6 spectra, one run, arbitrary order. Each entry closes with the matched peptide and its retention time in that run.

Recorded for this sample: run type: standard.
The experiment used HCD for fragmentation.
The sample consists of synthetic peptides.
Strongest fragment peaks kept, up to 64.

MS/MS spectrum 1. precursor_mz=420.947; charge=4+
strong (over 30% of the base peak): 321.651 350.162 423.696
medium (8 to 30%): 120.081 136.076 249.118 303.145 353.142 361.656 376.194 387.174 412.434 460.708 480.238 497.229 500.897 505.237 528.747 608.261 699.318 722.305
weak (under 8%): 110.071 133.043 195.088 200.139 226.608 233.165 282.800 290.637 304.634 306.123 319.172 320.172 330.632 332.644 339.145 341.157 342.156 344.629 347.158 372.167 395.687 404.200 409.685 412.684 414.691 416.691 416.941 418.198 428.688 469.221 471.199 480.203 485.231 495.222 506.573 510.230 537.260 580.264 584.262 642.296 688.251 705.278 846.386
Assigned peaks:
y3 +GSR 319.172
y4 +G 376.194
y5 +E 505.237
y6 +H 642.296
y6^2 321.651
y7 +G 699.318
y7^2 350.162
y8 +F 846.386
y8^2 423.696
y8^3 282.800
y9^2 +L 480.238
y10^2 +N 537.260
y13^3 +RC[Carbamidomethyl]Q 506.573
b2 +YR 320.172
b3 +C[Carbamidomethyl] 480.203
b4 +Q 608.261
b4^2 304.634
b5 +N 722.305
b5^2 361.656
b6^2 +L 418.198
y7-18^2 341.157
y8-18^2 414.691
y10-17^2 528.747
b2-17 303.145
b5-17 705.278
b5-17^2 353.142
b6-17^2 409.685
b9-17^2 580.264
precursor-17^4 416.691
int GH 195.088
int FGH 342.156
int FGHE 471.199
H immonium 110.071
F immonium 120.081
C(cam) immonium 133.043
Y immonium 136.076
precursor-17^4 iso1 416.941
Rank 1: YRC[Carbamidomethyl]QNLFGHEGGSR, probability 99%
Eluted at 21.1 min

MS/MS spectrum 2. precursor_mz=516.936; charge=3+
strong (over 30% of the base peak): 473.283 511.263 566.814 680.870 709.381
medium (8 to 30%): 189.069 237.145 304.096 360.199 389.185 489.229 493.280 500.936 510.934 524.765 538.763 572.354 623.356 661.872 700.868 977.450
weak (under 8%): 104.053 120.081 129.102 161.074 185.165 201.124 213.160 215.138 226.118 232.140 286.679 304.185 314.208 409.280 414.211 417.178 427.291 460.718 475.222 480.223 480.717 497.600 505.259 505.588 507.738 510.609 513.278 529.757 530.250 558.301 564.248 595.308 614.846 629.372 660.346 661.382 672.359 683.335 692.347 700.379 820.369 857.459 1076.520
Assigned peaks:
y2 +GR 232.140
y3 +Q 360.199
y4 +L 473.283
y4^2 237.145
y5 +V 572.354
y5^2 286.679
y6 +G 629.372
y8 +NN 857.459
y9^2 +K 493.280
y10^2 +F 566.814
y11^2 +I 623.356
y12^2 +D 680.870
y13^2 +G 709.381
b2 +MG 189.069
b3 +D 304.096
b4 +I 417.178
b5 +F 564.248
b6 +K 692.347
b8^2 +NN 460.718
b9 +G 977.450
b9^2 489.229
b10 +V 1076.520
b10^2 538.763
b11^2 +L 595.308
y10-17^2 558.301
y11-17^2 614.846
y12-17^2 672.359
y13-18^2 700.379
y13-17^2 700.868
b9-18^2 480.223
b9-17^2 480.717
b10-18^2 529.757
b10-17^2 530.250
a2 161.074
a4 389.185
precursor-18^3 510.934
precursor-17^3 511.263
int VL-28 185.165
int VL 213.160
int KNNG 414.211
M immonium 104.053
F immonium 120.081
Rank 1: MGDIFKNNGVLQGR, probability 99%
Eluted at 34.9 min

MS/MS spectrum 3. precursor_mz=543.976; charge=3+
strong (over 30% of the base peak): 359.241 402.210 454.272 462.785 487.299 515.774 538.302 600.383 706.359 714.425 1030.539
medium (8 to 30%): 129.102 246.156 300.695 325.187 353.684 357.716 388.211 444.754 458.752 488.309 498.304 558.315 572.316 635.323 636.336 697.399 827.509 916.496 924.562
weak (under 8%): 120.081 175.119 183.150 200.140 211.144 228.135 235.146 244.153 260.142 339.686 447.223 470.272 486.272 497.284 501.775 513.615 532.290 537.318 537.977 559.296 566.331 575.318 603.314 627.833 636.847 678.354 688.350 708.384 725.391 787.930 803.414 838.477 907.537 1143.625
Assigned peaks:
y1 +R 175.119
y2 +A 246.156
y3 +L 359.241
y4 +Q 487.299
y4^2 244.153
y5 +I 600.383
y5^2 300.695
y6 +N 714.425
y6^2 357.716
y7 +L 827.509
y8 +P 924.562
y8^2 462.785
y9^2 +A 498.304
b2 +MK 260.142
b5 +VEF 635.323
b6 +A 706.359
b6^2 353.684
b7 +P 803.414
b7^2 402.210
b8 +L 916.496
b8^2 458.752
b9 +N 1030.539
b9^2 515.774
b10 +I 1143.625
b10^2 572.316
y4-17 470.272
y6-17 697.399
y8-17 907.537
y8-17^2 454.272
b6-18 688.350
b11-17^2 627.833
precursor-18^3 537.977
precursor-17^3 538.302
int PL-28 183.150
int LN-28 200.140
int PL 211.144
int LN 228.135
int PLN 325.187
int VEFA 447.223
int PLNIQ 566.331
F immonium 120.081
Rank 1: MKVEFAPLNIQLAR, probability 98%
Eluted at 47.1 min

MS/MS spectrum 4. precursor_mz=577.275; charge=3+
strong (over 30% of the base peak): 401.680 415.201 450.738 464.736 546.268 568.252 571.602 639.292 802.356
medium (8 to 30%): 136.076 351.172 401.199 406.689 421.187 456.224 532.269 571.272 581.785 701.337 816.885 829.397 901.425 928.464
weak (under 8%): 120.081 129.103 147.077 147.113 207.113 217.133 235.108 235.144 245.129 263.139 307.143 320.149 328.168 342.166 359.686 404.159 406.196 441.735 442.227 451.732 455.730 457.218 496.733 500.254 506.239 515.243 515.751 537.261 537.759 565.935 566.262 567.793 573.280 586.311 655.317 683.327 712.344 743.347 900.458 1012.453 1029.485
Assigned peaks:
y1 +K 147.113
y2 +C[Carbamidomethyl] 307.143
y3 +N 421.187
y4 +F 568.252
y5 +A 639.292
y5^2 320.149
y6 +Y 802.356
y6^2 401.680
y7 +V 901.425
y8 +Q 1029.485
y8^2 515.243
y12^2 743.347
y13^2 +F 816.885
b2 +PF 245.129
b5 +RQG 586.311
b6 +D 701.337
b6^2 351.172
b7 +Q 829.397
b7^2 415.201
b8 +V 928.464
b8^2 464.736
b9^2 +Y 546.268
b10^2 +A 581.785
b11^2 +F 655.317
b12^2 +N 712.344
y1-18 129.103
y3-17 404.159
y8-17 1012.453
b6-18 683.327
b6-18^2 342.166
b7-18^2 406.196
b7-17^2 406.689
b8-18^2 455.730
b8-17^2 456.224
b9-18^2 537.261
b9-17^2 537.759
a2 217.133
precursor-18^3 571.272
precursor-17^3 571.602
int YA-28 207.113
int YA 235.108
int VY-28 235.144
int VY 263.139
int RQGD 457.218
F immonium 120.081
Y immonium 136.076
Rank 1: PFRQGDQVYAFNC[Carbamidomethyl]K, probability 99%
Eluted at 28.3 min

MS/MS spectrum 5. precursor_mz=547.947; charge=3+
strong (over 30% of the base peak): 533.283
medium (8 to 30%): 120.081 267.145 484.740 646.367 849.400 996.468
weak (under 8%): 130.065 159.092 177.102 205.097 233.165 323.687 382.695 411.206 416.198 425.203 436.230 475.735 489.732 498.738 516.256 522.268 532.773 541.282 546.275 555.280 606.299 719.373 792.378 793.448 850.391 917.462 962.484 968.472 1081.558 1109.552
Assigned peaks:
y3 +FNR 436.230
y4 +P 533.283
y4^2 267.145
y5 +L 646.367
y5^2 323.687
y12^2 719.373
b2 +GF 205.097
b6 606.299
b7 +W 792.378
b8 +G 849.400
b8^2 425.203
b9 +F 996.468
b9^2 498.738
b10 +L 1109.552
b10^2 555.280
y4-17 516.256
b8-18^2 416.198
b9-18^2 489.732
b10-18^2 546.275
a2 177.102
a9 968.472
a10 1081.558
F immonium 120.081
W immonium 159.092
Rank 1: GFTRGSWGFLPFNR, probability 99%
Eluted at 47.1 min

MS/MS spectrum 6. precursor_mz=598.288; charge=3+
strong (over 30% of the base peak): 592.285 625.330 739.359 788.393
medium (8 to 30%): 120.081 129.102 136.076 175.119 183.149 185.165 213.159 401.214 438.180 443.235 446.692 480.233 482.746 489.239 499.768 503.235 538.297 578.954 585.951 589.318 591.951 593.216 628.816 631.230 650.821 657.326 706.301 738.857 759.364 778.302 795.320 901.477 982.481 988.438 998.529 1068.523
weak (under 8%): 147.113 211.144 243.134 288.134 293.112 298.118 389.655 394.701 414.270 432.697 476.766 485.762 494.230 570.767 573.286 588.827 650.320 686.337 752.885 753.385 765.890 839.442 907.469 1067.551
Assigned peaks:
y1 +R 175.119
y4 +SYL 538.297
y5 +S 625.330
y6 +Y 788.393
y6^2 394.701
y7 +I 901.477
y8 +P 998.529
y8^2 499.768
y12^2 752.885
b6 795.320
b7^2 +P 446.692
b8^2 +I 503.235
b5-17 631.230
b6-17 778.302
b6-17^2 389.655
b7-17^2 438.180
b8-17 988.438
b8-18^2 494.230
precursor-18^3 592.285
int PI-28 183.149
int PI 211.144
F immonium 120.081
Y immonium 136.076
y12^2 iso1 753.385
Rank 1: QC[Carbamidomethyl]C[Carbamidomethyl]KAFPIYSSYLR, probability 99%
Eluted at 38.6 min